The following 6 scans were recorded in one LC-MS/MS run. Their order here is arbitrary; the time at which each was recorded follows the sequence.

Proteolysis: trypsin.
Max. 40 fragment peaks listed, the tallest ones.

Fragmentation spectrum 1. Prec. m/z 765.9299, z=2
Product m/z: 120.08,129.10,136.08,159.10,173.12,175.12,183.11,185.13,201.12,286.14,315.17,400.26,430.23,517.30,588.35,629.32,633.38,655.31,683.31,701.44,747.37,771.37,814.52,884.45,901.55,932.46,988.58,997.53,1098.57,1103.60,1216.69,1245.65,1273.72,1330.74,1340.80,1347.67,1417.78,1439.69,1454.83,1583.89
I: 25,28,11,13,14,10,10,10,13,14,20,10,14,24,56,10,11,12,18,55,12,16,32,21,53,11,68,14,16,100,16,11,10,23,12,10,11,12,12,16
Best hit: LSGGLDSSLIASIAAR (99%)
Labelled peaks: 175.12 is y(1); 183.11 is b(2)-H2O; 185.13 is internal IA; 315.17 is b(4); 588.35 is y(6); 701.44 is y(7); 814.52 is y(8); 901.55 is y(9); 988.58 is y(10); 1103.60 is y(11); 1216.69 is y(12); 1273.72 is y(13); 1330.74 is y(14); 1417.78 is y(15)
Eluted at 55.8 min

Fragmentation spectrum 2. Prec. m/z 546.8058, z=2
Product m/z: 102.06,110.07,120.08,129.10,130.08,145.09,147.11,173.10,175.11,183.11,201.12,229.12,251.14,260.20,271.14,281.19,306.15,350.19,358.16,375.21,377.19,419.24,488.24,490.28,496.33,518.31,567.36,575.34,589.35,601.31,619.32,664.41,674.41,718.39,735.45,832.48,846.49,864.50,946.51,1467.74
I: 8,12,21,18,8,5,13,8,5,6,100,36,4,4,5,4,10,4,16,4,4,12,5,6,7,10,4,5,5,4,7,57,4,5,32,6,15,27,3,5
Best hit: DLEAPAHIVK (98%)
Labelled peaks: 102.06 is imm. E; 110.07 is imm. H; 147.11 is y(1); 201.12 is a(2); 229.12 is b(2); 306.15 is internal PAH; 358.16 is b(3); 377.19 is internal APAH; 419.24 is internal PAHI; 496.33 is y(4); 518.31 is internal PAHIV; 567.36 is y(5); 664.41 is y(6); 735.45 is y(7); 846.49 is y(8)-H2O; 864.50 is y(8); 946.51 is b(9)
Eluted at 30.9 min

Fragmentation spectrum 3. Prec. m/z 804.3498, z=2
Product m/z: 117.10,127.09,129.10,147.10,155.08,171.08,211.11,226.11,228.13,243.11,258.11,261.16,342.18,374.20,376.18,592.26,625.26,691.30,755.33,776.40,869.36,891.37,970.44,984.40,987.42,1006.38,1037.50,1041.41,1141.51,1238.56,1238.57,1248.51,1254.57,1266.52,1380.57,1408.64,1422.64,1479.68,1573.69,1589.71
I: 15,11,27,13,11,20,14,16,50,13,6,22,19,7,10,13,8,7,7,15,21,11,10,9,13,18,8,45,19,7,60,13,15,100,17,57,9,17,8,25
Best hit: VQNPQGDGGYSEN(deam)NK (95%)
Labelled peaks: 211.11 is b(2)-NH3; 228.13 is b(2); 243.11 is internal QN; 261.16 is y(2); 342.18 is b(3); 376.18 is y(3); 592.26 is y(5); 625.26 is y(12)-NH3^2; 755.33 is y(6); 869.36 is y(8); 984.40 is y(9); 1041.41 is y(10); 1248.51 is y(12)-H2O; 1266.52 is y(12); 1380.57 is y(13)
Eluted at 5.5 min

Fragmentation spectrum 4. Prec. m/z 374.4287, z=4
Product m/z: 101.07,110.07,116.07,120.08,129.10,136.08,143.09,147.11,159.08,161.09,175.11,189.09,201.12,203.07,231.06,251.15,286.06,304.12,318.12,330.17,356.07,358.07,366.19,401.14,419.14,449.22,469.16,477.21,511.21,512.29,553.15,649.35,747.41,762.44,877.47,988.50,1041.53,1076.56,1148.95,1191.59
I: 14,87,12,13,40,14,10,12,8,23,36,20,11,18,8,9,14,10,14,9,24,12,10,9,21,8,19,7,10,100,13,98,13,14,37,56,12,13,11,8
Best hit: TSDDAQDIHHSIR (99%)
Labelled peaks: 101.07 is imm. Q; 110.07 is imm. H; 161.09 is a(2); 189.09 is b(2); 201.12 is internal SI; 203.07 is internal SD; 231.06 is internal DD; 251.15 is internal IH; 419.14 is b(4); 512.29 is y(4); 649.35 is y(5); 762.44 is y(6); 877.47 is y(7); 988.50 is y(8)-NH3; 1076.56 is y(9); 1191.59 is y(10)
Eluted at 5.3 min

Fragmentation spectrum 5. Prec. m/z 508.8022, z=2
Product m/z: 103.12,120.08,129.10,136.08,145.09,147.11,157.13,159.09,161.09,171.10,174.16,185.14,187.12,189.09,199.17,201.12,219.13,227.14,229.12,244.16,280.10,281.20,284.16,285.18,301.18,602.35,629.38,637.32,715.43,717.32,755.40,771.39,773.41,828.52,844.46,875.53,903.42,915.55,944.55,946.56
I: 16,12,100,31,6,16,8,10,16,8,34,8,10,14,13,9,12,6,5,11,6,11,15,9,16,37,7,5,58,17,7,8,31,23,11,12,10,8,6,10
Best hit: TSIIKASPSL (98%)
Labelled peaks: 161.09 is a(2); 189.09 is b(2); 201.12 is y(2)-H2O; 219.13 is y(2); 284.16 is b(3)-H2O; 602.35 is y(6); 715.43 is y(7); 828.52 is y(8); 915.55 is y(9)
Eluted at 24.2 min

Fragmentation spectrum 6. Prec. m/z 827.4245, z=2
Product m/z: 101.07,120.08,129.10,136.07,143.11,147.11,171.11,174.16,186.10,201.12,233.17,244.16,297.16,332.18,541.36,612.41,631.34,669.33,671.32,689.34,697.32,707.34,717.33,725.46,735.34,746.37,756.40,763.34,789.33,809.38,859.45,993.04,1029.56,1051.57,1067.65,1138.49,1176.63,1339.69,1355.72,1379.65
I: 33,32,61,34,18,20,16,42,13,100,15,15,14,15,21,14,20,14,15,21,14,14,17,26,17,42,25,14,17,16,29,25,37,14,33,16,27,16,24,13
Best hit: VSQYFGLLN(deam)ADLGQK (98%)
Labelled peaks: 101.07 is imm. Q; 120.08 is imm. F; 136.07 is imm. Y; 147.11 is y(1); 297.16 is b(3)-H2O; 631.34 is y(6); 746.37 is y(7); 859.45 is y(8); 1029.56 is y(10); 1176.63 is y(11); 1339.69 is y(12)
Eluted at 53.0 min